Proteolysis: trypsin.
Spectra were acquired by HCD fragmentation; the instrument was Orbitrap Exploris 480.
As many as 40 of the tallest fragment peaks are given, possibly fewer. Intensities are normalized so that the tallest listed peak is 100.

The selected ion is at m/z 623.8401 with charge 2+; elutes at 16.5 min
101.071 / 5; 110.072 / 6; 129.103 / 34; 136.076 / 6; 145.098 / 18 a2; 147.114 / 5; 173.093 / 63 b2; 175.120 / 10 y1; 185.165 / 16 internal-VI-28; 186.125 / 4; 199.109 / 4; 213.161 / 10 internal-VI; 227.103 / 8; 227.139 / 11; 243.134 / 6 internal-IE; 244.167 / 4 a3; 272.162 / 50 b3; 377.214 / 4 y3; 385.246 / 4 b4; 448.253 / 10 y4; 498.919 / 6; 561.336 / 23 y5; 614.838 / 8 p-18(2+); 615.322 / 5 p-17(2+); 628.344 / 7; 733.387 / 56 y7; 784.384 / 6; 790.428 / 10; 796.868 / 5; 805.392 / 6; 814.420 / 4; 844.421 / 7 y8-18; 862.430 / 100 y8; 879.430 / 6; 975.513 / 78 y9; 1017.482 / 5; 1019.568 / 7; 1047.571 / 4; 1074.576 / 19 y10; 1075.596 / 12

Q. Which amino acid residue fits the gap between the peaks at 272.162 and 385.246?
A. Delta = 113.084; match: leucine or isoleucine (L/I) (residue mass 113.084).

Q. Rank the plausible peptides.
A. TAVIEGDIATTR - firm

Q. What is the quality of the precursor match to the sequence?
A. Calculated m/z 623.8355 implies an error of +7.3 ppm.